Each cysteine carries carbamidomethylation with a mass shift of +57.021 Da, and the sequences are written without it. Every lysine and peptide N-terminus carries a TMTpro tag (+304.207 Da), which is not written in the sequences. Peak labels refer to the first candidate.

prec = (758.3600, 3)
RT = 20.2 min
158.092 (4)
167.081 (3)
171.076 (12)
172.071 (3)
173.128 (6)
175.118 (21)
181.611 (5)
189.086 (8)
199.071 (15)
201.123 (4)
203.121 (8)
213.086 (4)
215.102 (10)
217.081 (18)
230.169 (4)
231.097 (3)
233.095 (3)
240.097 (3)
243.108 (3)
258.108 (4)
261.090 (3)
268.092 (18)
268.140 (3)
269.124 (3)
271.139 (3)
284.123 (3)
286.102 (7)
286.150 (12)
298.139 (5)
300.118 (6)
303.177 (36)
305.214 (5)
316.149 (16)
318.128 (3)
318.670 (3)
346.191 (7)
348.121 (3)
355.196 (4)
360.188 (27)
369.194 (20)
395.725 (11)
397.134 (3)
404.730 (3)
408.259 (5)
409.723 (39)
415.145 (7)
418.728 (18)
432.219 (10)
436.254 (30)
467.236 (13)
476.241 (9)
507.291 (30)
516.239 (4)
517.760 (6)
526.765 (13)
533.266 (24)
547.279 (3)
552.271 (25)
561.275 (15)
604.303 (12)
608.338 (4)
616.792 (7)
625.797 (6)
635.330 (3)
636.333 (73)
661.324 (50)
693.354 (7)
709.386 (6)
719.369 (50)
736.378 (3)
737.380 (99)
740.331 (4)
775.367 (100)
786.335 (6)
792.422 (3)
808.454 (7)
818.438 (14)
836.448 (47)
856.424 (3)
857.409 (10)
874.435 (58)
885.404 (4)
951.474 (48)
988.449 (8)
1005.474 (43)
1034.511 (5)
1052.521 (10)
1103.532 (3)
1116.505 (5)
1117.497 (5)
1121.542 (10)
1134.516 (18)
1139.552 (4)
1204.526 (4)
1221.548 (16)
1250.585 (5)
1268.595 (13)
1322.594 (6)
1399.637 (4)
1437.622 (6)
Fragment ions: 158.092 = y1-NH3 | 171.076 = internal TS-H2O | 172.071 = internal NG | 173.128 = internal TV-CO | 175.118 = y1 | 189.086 = internal TS | 199.071 = internal DT-H2O | 201.123 = internal TV | 213.086 = internal ET-H2O | 215.102 = internal VD | 217.081 = internal DT | 231.097 = internal ET | 233.095 = internal EM-CO | 240.097 = internal EQ-H2O | 243.108 = internal NGA | 258.108 = internal EQ | 261.090 = internal EM | 271.139 = internal VNG | 286.150 = y2-NH3 | 298.139 = internal TVD-H2O | 300.118 = internal TSE-H2O | 303.177 = y2 | 305.214 = intact tag | 316.149 = internal TVD | 318.128 = internal TSE | 348.121 = internal SEM | 408.259 = a1 | 432.219 = y3 | 436.254 = b1 | 507.291 = b2 | 516.239 = y4-NH3 | 533.266 = y4 | 604.303 = y5 | 608.338 = a3 | 636.333 = b3 | 661.324 = y6 | 709.386 = a4 | 719.369 = b4-H2O | 737.380 = b4 | 775.367 = y7 | 808.454 = a5 | 818.438 = b5-H2O | 836.448 = b5 | 856.424 = y8-H2O | 857.409 = y8-NH3 | 874.435 = y8 | 951.474 = b6 | 988.449 = y9-NH3 | 1005.474 = y9 | 1034.511 = b7-H2O | 1052.521 = b7 | 1116.505 = y10-H2O | 1117.497 = y10-NH3 | 1121.542 = b8-H2O | 1134.516 = y10 | 1139.552 = b8 | 1204.526 = y11-NH3 | 1221.548 = y11 | 1250.585 = b9-H2O | 1268.595 = b9 | 1322.594 = y12 | 1399.637 = b10 | 1437.622 = y13
Candidates, best first:
1) MAETVDTSEMVNGATEQR [0.99]
Modified residues: only the fixed ones
Intensity explained: 76%
Protein: Spectrin beta chain, non-erythrocytic 1 (SPTBN1, Q01082)
Location: 2141-2158

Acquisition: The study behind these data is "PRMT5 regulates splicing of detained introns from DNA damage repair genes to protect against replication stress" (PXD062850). The sample derives from Homo sapiens. Sample conditions: material: Merkel cell carcinoma cells. Digested with trypsin. The instrument was Orbitrap Eclipse, and the fragmentation method was HCD.